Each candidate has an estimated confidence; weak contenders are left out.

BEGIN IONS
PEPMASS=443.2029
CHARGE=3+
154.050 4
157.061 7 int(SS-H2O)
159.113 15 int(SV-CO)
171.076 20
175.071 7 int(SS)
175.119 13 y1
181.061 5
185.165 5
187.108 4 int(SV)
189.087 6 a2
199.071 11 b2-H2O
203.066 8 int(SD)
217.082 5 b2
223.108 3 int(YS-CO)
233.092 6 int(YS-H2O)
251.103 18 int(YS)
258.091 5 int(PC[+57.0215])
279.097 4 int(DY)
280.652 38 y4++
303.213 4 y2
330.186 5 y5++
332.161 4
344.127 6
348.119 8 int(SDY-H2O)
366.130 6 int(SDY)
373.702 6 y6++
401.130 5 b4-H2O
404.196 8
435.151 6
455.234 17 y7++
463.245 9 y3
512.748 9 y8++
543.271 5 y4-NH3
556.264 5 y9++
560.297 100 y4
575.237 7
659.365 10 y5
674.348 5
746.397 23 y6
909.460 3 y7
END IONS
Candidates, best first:
1. ESSDYSVPC[+57.0215]KR (very strong, 99%)
PTMs: carbamidomethylation on C9
Mass error: -0.4 ppm
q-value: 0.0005
Source protein: Serine-protein kinase ATM (ATM, Q13315)
Species: Homo sapiens
Neutral mass: 1326.587 Da
Order not fixed by the main ion series: E1-S2

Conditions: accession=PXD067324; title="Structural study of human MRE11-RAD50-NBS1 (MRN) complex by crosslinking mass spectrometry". The biological source of the sample is Homo sapiens. Conditions of this sample: material: purified recombinant MRN complex with ATM and DNA; strain: Expi293F (expression host); treatment: BS3 crosslinking with 80 bp dsDNA, ATP and ATM; extract: in-gel trypsin digest. Proteins were cut into peptides with trypsin. Instrument used: Orbitrap Exploris 480. The peak lists were processed by MaxQuant, which moves fragments of known charge to their 1+ m/z.